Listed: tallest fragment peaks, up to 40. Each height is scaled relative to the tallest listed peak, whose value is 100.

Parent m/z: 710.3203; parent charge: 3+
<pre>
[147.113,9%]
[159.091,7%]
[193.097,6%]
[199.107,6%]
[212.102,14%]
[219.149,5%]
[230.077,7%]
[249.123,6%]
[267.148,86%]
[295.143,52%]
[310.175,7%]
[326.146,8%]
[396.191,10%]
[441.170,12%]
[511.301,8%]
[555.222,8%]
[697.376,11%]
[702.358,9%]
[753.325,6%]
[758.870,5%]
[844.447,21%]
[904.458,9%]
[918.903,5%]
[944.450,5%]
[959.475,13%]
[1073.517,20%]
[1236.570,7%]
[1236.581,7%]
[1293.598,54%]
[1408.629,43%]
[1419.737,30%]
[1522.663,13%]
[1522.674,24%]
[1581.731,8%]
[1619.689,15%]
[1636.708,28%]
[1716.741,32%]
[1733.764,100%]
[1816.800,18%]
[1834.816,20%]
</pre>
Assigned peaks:
y4	511.301
y5	697.376
y6	844.447
y7	959.475
y8	1073.517
y9	1236.581
y10	1293.598
y11	1408.629
y12	1522.674
y13	1636.708
y14	1733.764
y15	1834.816
b2	295.143
b3	396.191
y12-NH3 2+	753.325
y13-NH3	1619.689
y14-NH3	1716.741
y15-H2O	1816.800
a2	267.148
internal TP	199.107
internal PN	212.102
internal ND	230.077
internal FT	249.123
internal PNN	326.146
internal PNND	441.170
W immonium	159.091
Possible sequences:
1. FFTPNNDGYNDFWHIKN [99%]
Mods: none | Theoretical neutral mass: 2127.9439 Da | Precursor error: -2.3 ppm | Matched intensity: 83% | Bonds covered: 12 of 16 | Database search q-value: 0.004 | Protein: PKD domain containing protein (Fjoh_1123, A5FKW5) | Location: 1018-1034 | Neutral mass: 2127.939 Da | Cleavage: one end was not made by the enzyme | Residues the ladder does not order: H14-N17

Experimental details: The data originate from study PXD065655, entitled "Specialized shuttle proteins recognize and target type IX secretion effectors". The sample comes from Flavobacterium johnsoniae. Recorded for this sample: strain: CJ1827 (streptomycin-resistant derivative of ATCC 17061); material: cell lysate; medium: Casitone Yeast Extract (CYE); extract: anti-GFP co-immunoprecipitation after DSSO cross-linking. The digesting enzyme was trypsin. Instrument used: Q Exactive Plus. Where isotope peaks gave a fragment's charge, it was converted to its singly charged m/z.